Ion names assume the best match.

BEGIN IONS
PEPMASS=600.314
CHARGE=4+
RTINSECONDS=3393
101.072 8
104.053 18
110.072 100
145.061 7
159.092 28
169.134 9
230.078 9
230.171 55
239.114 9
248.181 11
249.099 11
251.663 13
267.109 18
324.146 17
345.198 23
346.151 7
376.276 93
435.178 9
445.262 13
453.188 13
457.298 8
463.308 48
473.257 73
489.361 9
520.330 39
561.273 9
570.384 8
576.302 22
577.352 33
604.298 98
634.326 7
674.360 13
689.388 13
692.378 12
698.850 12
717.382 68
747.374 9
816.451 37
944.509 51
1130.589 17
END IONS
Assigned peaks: 101.072 [Q immonium], 104.053 [M immonium], 110.072 [H immonium], 145.061 [internal GS], 159.092 [W immonium], 230.078 [internal ND], 230.171 [intact tag], 239.114 [internal HE-CO], 249.099 [internal HE-H2O], 251.663 [y3-H2O^2+], 267.109 [internal HE], 324.146 [internal WH], 345.198 [b1], 376.276 [y1], 435.178 [internal WHE-H2O], 445.262 [a2], 453.188 [internal WHE], 463.308 [y2], 473.257 [b2], 520.330 [y3], 576.302 [a3], 577.352 [y4], 604.298 [b3], 634.326 [b8^2+], 689.388 [a4], 692.378 [y5], 698.850 [b9^2+], 717.382 [b4], 747.374 [b10^2+], 816.451 [b5], 944.509 [b6], 1130.589 [b7]
Interpretation: (+229.16)-DQMLVQWHEPVNDGGSK(+229.16)
Confidence: high, 99%
PTMs: a TMT 6/10/11-plex tag on the N-terminus and a TMT 6/10/11-plex tag on K17 | Chemical formula: C99[13C]8H166N26[15N]2O32S | Theoretical neutral mass: 2397.2153 Da | Explained intensity: 93% | Backbone bonds with an ion: 15 of 16 | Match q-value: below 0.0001 | Precursor neutral mass: 2397.227 Da | Residues the ladder does not order: V11-N12

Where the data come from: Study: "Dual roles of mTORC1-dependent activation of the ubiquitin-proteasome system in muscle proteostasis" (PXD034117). Taxonomy: Mus musculus. The sample: material: skeletal muscle. Proteins were digested with trypsin. Spectra from Q Exactive HF.